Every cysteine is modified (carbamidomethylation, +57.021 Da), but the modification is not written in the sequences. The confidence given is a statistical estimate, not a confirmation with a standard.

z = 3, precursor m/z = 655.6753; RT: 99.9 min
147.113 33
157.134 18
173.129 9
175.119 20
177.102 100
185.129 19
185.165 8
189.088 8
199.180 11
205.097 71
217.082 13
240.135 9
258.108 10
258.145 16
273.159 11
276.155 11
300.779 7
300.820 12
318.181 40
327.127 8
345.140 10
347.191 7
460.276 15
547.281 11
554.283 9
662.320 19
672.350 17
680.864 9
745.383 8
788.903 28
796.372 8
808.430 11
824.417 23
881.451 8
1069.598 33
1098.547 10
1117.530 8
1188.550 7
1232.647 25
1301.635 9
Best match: GFLASEQYGALRPDLAEK (prob. 99%)
PTMs: none
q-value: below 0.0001
Protein: 5', 3'-nucleotidase, cytosolic (Nt5c, D3ZWR1)
Residues: 104-121
Organism: Rattus norvegicus
Measured neutral mass: 1964.004 Da
Stretches of unproven order: G1-F2, G9-R12, P13-D14
Peak identities: 147.113: y1; 157.134: int(LA-CO); 177.102: a2; 185.129: int(LA); 189.088: int(SE-CO); 205.097: b2; 217.082: int(SE); 258.108: int(EQ); 258.145: y2-H2O; 276.155: y2; 318.181: b3; 327.127: int(SEQ-H2O); 345.140: int(SEQ); 347.191: y3; 460.276: y4; 672.350: y6; 680.864: y12^2; 745.383: y13^2; 788.903: y14^2; 824.417: y15^2; 1069.598: y10; 1232.647: y11

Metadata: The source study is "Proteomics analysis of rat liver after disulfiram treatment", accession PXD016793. Species of origin: Rattus norvegicus. The protease here was trypsin. MS instrument: Q Exactive | fragmentation: HCD.